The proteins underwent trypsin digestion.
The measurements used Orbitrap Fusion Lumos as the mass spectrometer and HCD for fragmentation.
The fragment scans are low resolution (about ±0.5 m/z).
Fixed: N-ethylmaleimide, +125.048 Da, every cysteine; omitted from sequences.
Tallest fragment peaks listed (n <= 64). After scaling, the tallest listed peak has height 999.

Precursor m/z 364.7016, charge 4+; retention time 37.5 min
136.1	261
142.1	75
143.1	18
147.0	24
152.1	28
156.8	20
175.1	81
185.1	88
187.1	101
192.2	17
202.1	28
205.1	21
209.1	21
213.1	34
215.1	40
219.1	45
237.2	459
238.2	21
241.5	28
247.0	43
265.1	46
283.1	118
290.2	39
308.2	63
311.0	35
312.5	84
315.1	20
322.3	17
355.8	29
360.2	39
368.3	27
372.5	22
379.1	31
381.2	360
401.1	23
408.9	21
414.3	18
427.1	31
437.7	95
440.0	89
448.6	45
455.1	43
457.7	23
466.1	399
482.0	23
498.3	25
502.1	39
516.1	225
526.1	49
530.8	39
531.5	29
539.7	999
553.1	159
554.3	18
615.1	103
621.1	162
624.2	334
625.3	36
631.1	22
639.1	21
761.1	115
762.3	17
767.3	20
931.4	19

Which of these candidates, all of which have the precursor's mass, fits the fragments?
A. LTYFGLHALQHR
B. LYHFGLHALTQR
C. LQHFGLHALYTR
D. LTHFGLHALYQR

Best fit: A
Per candidate, the matched b and y ions number 21 for A, 5 for B, 10 for C and 9 for D.

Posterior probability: 99%
Assigned peaks: Imm-Y 136.1, y1 175.1, a2 187.1, b2 215.1, y5^2+ 312.5, y6^2+ 381.2, y7^2+ 437.7, y3 440.0, y8^2+ 466.1, y9^2+ 539.7, y4 553.1, y4 iso1 554.3, y10^2+ 621.1, y5 624.2, y5 iso1 625.3, y6 761.1, y6 iso1 762.3, y8 931.4